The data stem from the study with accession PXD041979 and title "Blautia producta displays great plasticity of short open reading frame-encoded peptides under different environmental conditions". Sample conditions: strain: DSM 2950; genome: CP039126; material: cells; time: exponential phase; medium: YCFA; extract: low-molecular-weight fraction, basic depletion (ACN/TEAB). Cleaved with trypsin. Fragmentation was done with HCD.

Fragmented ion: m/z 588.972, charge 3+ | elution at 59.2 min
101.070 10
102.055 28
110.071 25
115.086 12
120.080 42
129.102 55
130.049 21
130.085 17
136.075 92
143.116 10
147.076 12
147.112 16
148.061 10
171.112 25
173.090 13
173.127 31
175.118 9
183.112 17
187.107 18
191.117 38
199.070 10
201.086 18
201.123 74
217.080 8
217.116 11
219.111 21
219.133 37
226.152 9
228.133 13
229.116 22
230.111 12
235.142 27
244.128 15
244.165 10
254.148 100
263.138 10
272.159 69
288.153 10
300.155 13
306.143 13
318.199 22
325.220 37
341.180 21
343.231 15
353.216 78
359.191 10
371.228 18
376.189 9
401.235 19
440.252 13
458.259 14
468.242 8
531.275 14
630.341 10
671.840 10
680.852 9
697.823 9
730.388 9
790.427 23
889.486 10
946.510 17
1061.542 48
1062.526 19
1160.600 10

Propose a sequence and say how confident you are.
AAYVEAVDGVSEDALKK
P(correct): 0.99

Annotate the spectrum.
102.055 = imm(E), 115.086 = a2, 129.102 = y1-H2O, 130.085 = y1-NH3, 136.075 = imm(Y), 147.112 = y1, 244.128 = internal GVS, 300.155 = internal VEA, 306.143 = b3, 531.275 = y10 2+, 671.840 = y13-H2O 2+, 680.852 = y13 2+, 730.388 = y14 2+, 790.427 = y7, 889.486 = y8, 946.510 = y9, 1061.542 = y10, 1062.526 = b11, 1160.600 = y11

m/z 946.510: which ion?
Ion y9 is the peak at m/z 946.510: the last 9 residues (GVSEDALKK), charge 1+.

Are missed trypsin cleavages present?
After K16; 1 in total.